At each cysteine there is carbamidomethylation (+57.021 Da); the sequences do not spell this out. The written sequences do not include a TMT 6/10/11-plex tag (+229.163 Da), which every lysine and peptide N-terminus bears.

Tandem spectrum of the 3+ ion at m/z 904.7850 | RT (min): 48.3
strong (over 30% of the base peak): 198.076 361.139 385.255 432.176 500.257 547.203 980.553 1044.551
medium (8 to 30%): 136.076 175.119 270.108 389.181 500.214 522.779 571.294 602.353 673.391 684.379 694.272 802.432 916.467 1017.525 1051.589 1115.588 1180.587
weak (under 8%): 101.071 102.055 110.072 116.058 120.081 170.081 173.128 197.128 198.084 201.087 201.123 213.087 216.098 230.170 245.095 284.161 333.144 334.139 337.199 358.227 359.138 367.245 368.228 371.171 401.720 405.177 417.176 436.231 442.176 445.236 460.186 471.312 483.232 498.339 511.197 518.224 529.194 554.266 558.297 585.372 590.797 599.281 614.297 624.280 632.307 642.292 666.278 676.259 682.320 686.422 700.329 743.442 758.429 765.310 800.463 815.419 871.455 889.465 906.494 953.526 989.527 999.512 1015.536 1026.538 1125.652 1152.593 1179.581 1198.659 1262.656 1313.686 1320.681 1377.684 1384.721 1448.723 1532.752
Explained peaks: 101.071 [Imm-Q]; 102.055 [Imm-E]; 120.081 [Imm-F]; 136.076 [Imm-Y]; 175.119 [y(1)]; 230.170 [whole tag]; 270.108 [int PDG]; 358.227 [b(1)]; 389.181 [int QYP]; 417.176 [int PDGF]; 471.312 [b(2)]; 483.232 [y(4)-17]; 500.257 [y(4)]; 518.224 [int PDGFT]; 554.266 [y(5)-17]; 571.294 [y(5)]; 602.353 [b(3)]; 673.391 [b(4)]; 684.379 [y(6)]; 802.432 [b(5)]; 815.419 [y(7)]; 871.455 [b(6)-18]; 889.465 [b(6)]; 916.467 [y(8)]; 989.527 [a(7)]; 999.512 [b(7)-18]; 1015.536 [y(9)]; 1017.525 [b(7)]; 1152.593 [a(8)]; 1180.587 [b(8)]; 1320.681 [y(12)]; 1532.752 [y(14)]
First choice: QLMAESQYPDGFTVTMIAPNNR
Conf.: secure, 99%
Other contenders: none in contention
PTMs: only the fixed ones
Monoisotopic mass: 2711.3250 Da
Matched intensity: 29%
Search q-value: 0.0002
Protein's organism: Oceanidesulfovibrio marinus
Order taken from the database: P9-D10, G11-T13, P19-N21

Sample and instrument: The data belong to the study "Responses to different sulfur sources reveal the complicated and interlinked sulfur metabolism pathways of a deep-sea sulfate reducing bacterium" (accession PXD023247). The biological source of the sample is Oceanidesulfovibrio marinus. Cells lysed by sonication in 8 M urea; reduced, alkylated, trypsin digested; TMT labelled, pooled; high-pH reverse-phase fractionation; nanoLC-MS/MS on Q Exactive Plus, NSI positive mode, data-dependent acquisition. Experimental condition: run type: fraction series; strain: CS1; material: cells. The proteins had been digested by trypsin. Instrument and fragmentation method: Q Exactive Plus, HCD.